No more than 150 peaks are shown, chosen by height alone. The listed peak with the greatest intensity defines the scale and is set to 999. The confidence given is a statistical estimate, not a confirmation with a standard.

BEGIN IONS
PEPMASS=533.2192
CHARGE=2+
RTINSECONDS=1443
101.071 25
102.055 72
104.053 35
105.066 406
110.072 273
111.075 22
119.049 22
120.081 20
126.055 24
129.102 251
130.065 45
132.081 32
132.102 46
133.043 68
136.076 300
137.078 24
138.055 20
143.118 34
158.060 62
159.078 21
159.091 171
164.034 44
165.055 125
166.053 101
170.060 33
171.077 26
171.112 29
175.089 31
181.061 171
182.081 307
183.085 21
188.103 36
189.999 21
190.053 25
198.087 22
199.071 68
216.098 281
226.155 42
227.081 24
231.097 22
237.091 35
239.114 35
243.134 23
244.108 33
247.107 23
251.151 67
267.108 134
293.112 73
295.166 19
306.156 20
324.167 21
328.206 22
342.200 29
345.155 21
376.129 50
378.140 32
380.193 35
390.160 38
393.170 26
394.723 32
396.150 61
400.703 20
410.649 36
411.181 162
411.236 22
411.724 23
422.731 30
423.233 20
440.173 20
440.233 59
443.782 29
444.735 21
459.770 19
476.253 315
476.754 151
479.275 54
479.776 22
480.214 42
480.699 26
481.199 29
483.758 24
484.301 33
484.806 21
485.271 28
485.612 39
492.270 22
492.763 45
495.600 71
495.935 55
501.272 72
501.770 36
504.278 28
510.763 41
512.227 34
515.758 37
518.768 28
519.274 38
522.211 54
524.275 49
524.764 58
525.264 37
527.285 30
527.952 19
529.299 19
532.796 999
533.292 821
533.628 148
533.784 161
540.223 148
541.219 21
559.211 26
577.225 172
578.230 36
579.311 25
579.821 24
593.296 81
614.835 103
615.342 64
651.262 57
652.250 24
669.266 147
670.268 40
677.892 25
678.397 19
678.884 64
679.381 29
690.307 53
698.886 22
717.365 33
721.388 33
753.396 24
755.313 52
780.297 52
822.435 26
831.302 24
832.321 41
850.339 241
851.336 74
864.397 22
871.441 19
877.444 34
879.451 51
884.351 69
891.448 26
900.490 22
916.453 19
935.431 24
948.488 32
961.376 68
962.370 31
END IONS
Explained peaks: 182.081 (y1), 136.076 (imm Y), 216.098 (b2), 110.072 (imm H), 850.339 (y6), 577.225 (y4), 411.181 (C(cam)LH internal), 540.223 (C(cam)LHE internal), 851.336 (y6 M+1), 293.112 (y2-H2O), 102.055 (imm E), 884.351 (b7), 199.071 (b2-NH3), 133.043 (imm C(cam)), 961.376 (y7-NH3), 396.150 (HEE internal), 690.307 (y5), 755.313 (b6), 376.129 (b3), 832.321 (y6-H2O), 188.103 (a2), 578.230 (y4 M+1), 380.193 (LHE internal), 378.140 (HEE-H2O internal), 481.199 (y7-H2O^2 M+1), 480.699 (y7-H2O^2), 559.211 (y4-H2O), 101.071 (imm Q), 137.078 (imm Y M+1), 111.075 (imm H M+1), 198.087 (b2-H2O), 183.085 (y1 M+1)
Assignment: SQC(cam)LHEEY
Confidence: almost certain
Other contenders: none
Elemental formula: C44H64N12O17S
Error: +0.5 ppm
Cleavages seen: 5 of 7
Protein: Very-long-chain 3-oxoacyl-CoA reductase (HSD17B12, Q53GQ0)
Taxon: Homo sapiens

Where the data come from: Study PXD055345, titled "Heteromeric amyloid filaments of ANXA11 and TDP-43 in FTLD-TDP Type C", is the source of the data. Organism(s): Homo sapiens. Sample details: material: prefrontal cortex, sarkosyl-insoluble filament extract; clinical group: FTLD-TDP type C; extract: sarkosyl-insoluble, chymotrypsin digest; fraction: 2. Digestion of the proteins employed chymotrypsin. Mass spectrometer Q Exactive Plus, fragmentation HCD.